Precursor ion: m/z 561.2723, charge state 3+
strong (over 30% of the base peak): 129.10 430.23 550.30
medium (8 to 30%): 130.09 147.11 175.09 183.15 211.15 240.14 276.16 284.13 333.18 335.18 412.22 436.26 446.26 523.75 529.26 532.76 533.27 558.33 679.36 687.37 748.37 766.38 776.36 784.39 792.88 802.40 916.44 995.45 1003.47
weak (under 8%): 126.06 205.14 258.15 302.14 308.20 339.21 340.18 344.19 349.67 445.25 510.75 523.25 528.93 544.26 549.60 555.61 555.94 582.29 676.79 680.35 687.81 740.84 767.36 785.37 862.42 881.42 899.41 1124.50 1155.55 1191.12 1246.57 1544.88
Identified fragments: y1-H2O 129.10, y1-NH3 130.09, y1 147.11, int. PL-CO 183.15, int. PL 211.15, y2-H2O 258.15, y2 276.16, int. PGE 284.13, b3 308.20, y3 333.18, y6-H2O 2+ 335.18, int. PLQ 339.21, y6 2+ 344.19, y4-H2O 412.22, y4 430.23, b4 436.26, y14 3+ 528.93, y14 3+ isotope 529.26, b5-NH3 533.27, b5 550.30, precursor-NH3 3+ 555.61, y5 558.33, int. PLQNE 582.29, b6 679.36, y6 687.37, y12 2+ 687.81, b7-H2O 748.37, b7 766.38, y7-H2O 784.39, y7-NH3 785.37, y14 2+ 792.88, y7 802.40, b8-H2O 862.42, y8-NH3 899.41, y8 916.44, b9 995.45, y9 1003.47, b10 1124.50, y11 1246.57
Hits:
1. PPLQNESNDEKPGEK 99%
PTMs: none
Chemical formula: C70H112N20O28
Theoretical neutral mass: 1680.7955 Da
Matched intensity: 77%
Backbone bonds with an ion: 13 of 14
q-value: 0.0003
Protein match: La-related protein 1-like (LOC113508673, A0A7E5X2W4)
Position in protein: 661-675
Organism: Trichoplusia ni
Precursor neutral mass: 1680.795 Da
Specificity: one end was not made by the enzyme

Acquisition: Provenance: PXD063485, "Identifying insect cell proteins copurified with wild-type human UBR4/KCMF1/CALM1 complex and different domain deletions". The specimen is from Trichoplusia ni. Sample details: strain: High Five cells; material: purified recombinant human UBR4/KCMF1/CALM1 complex with copurified insect proteins; extract: HisTrap affinity and size-exclusion purification. The sample was digested using trypsin. The spectra come from Orbitrap Exploris 480, and fragmentation was by HCD.